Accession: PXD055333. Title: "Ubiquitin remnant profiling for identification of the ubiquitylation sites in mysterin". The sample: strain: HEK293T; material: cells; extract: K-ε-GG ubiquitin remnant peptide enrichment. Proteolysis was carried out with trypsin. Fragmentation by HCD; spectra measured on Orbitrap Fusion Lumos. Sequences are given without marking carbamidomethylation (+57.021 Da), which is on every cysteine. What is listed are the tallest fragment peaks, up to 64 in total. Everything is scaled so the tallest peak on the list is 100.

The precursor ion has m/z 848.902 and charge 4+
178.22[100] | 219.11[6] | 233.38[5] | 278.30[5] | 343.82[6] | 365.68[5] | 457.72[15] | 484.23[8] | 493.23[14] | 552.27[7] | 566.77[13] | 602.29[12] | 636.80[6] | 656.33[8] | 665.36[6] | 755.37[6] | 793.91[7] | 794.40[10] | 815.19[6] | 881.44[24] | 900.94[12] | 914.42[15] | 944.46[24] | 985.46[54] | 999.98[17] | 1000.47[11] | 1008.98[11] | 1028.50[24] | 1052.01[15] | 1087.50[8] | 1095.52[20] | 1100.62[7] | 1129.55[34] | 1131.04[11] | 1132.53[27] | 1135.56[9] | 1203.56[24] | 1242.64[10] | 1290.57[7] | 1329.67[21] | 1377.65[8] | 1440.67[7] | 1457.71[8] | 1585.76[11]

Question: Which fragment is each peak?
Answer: y4 (552.27) | y5 +K(+114.04) (794.40) | y6 +S (881.44) | y7 +F (1028.50) | y8 +T (1129.55) | y9 +L (1242.64) | y10 +S (1329.67) | y11 +Q (1457.71) | y13 +GA (1585.76) | y15++ +SQ (900.94) | y16++ +S (944.46) | y18++ +SQ (1052.01) | y19++ +S (1095.52) | y20++ +A (1131.04) | b5 (656.33) | b7 +EE (914.42) | b7++ (457.72) | b8 +A (985.46) | b8++ (493.23) | b9 +F (1132.53) | b9++ (566.77) | b10 +A (1203.56) | b10++ (602.29) | b11 +S (1290.57) | b12 +S (1377.65) | y17-NH3++ (999.98) | b8-H2O++ (484.23) | b11-H2O++ (636.80) | int AF (219.11)

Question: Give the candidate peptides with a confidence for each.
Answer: LQREEEEAFASSQSSQGAQSLTFSK(+114.04)FEEK 0.99

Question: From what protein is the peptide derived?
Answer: Rab5 GDP/GTP exchange factor (RABGEF1, Q9UJ41), residues 61 to 89.